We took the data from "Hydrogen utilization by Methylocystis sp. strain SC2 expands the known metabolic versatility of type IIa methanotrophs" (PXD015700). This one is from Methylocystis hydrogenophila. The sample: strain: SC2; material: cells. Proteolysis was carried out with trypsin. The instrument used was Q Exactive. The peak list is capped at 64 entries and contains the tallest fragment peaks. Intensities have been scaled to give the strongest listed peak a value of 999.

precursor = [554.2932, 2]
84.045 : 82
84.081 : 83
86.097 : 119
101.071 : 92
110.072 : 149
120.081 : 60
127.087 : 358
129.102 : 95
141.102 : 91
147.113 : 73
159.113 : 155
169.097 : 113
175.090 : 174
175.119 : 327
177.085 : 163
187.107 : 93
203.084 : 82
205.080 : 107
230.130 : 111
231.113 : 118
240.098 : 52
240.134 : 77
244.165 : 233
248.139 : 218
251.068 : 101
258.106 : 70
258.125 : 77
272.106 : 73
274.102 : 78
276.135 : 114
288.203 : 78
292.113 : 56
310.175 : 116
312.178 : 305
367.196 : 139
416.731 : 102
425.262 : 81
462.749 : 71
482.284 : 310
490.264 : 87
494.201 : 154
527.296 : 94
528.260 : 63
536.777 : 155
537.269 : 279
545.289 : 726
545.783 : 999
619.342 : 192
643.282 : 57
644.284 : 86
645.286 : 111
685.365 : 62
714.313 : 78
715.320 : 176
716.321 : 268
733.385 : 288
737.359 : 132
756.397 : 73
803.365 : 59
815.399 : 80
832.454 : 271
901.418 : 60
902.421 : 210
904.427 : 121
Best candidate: QFVNHGHIR - secure
Mods: none
Theoretical neutral mass: 1106.5734 Da
Bonds covered: 8 of 8
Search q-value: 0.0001
Residues the ladder does not order: none
Annotation: 545.783 (p-NH3(2+)); 545.289 (p-H2O(2+)); 175.119 (y1); 482.284 (y4); 733.385 (y6); 832.454 (y7); 248.139 (a2); 619.342 (y5); 110.072 (H immonium); 367.196 (y6(2+)); 86.097 (L/I immonium); 310.175 (y5(2+)); 276.135 (b2); 416.731 (y7(2+)); 101.071 (a1); 490.264 (y8(2+)); 84.045 (Q-NH3 immonium); 425.262 (y3); 288.203 (y2); 258.125 (b2-H2O); 120.081 (F immonium); 803.365 (b7-NH3)